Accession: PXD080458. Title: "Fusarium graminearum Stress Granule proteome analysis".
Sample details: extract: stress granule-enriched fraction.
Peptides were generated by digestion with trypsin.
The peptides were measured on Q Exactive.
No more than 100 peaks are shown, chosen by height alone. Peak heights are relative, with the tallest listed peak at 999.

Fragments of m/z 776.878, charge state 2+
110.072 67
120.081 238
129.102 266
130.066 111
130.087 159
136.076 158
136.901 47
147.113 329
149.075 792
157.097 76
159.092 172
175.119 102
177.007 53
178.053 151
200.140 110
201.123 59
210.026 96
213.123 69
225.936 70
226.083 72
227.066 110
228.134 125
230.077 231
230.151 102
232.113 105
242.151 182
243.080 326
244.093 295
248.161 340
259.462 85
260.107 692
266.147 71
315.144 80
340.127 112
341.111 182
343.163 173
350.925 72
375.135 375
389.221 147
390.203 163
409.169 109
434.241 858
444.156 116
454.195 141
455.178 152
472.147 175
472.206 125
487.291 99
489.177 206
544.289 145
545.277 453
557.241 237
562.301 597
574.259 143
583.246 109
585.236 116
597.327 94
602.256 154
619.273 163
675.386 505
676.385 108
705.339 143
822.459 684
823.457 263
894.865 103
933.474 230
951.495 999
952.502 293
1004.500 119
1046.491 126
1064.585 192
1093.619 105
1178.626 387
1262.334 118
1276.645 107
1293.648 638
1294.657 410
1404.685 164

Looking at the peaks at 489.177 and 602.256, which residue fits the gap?
Between the peaks lies a gap of 113.079, matching leucine or isoleucine (L/I), for which the residue mass is 113.084.

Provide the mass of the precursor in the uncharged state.
With 1.00728 as the proton mass, (m/z − 1.00728) × 2 = 1551.741 Da.

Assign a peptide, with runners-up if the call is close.
MQDNLEFLQWTK, probability 99%

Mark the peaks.
120.081 imm F, 129.102 y1-H2O, 130.087 y1-NH3, 147.113 y1, 159.092 imm W, 200.140 internal NL-CO, 228.134 internal NL, 230.077 internal DN, 230.151 y2-H2O, 232.113 a2, 242.151 internal LQ, 243.080 b2-NH3, 244.093 internal QD, 248.161 y2, 260.107 b2, 315.144 internal QW, 343.163 internal DNL, 375.135 b3, 389.221 internal FLQ, 390.203 internal LEF, 434.241 y3, 472.147 b4-NH3, 472.206 internal DNLE, 489.177 b4, 544.289 y4-H2O, 545.277 y4-NH3, 562.301 y4, 585.236 b5-NH3, 602.256 b5, 675.386 y5, 676.385 y5 isotope, 822.459 y6, 823.457 y6 isotope, 933.474 y7-H2O, 951.495 y7, 952.502 y7 isotope, 1064.585 y8, 1178.626 y9, 1293.648 y10, 1294.657 y10 isotope, 1404.685 y11-NH3